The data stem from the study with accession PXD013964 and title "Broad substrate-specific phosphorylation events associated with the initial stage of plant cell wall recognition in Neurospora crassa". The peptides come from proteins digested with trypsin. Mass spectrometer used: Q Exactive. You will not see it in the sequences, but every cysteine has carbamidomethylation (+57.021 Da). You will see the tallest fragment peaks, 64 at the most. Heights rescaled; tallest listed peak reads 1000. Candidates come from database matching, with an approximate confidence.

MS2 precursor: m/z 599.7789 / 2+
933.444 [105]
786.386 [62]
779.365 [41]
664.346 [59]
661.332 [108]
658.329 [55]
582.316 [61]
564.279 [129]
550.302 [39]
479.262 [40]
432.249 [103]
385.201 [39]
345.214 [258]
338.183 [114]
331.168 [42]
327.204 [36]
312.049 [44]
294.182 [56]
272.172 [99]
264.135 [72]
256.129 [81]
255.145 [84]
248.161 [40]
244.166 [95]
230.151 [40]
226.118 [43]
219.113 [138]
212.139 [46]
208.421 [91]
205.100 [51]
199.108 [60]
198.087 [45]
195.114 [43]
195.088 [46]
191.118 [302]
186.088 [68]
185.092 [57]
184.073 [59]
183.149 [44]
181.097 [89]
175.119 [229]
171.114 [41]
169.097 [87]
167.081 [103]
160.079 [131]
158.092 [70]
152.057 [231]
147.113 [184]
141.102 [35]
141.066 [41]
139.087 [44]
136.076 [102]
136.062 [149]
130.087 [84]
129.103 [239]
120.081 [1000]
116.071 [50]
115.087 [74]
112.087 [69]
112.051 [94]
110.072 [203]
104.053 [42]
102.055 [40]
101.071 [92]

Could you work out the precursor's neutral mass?
A neutral mass of 1197.543 Da follows from (m/z − 1.00728) × 2.

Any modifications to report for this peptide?
Nope.

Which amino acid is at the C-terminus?
Lysine [K].

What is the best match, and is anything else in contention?
FANSDNANAFK
Reliability: secure, 99%
Alternatives: none found

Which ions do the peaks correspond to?
147.11 is y_1; 294.18 is y_2; 479.26 is y_4; 550.30 is y_5; 664.35 is y_6; 779.37 is y_7; 219.11 is b_2; 129.10 is y_1-18; 130.09 is y_1-17; 191.12 is a_2; 120.08 is imm F